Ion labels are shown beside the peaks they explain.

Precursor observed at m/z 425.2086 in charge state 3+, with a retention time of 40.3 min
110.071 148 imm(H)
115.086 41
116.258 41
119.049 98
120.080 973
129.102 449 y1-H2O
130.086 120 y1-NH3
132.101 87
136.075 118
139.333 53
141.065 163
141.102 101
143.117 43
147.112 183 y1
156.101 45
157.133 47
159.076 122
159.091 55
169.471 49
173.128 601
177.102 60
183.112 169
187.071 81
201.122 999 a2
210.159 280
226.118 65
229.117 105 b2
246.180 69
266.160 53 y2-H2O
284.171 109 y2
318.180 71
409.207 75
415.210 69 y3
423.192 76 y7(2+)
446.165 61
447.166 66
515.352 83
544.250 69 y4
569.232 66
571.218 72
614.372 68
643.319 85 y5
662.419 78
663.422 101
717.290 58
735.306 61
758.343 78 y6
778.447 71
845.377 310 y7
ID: DLSLSDVEMHK - near certain
Mods: none
Calculated monoisotopic mass: 1272.6020 Da
Precursor error: +1.5 ppm
Intensity explained: 40%
Bond coverage: 8 of 10
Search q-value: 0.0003
Precursor neutral mass: 1272.604 Da
Order not fixed by the main ion series: D1-L2, S3-L4

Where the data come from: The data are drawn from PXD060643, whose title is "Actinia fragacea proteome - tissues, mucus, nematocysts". The sample under study is from Actinia fragacea. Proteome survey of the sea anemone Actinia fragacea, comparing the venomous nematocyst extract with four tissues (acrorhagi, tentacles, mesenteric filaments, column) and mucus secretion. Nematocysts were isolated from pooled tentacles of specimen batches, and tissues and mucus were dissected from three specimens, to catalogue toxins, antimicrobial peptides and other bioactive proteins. Experimental condition: extract: SDT buffer protein extract, trypsin digest. Digested with trypsin. Instrument: Q Exactive HF.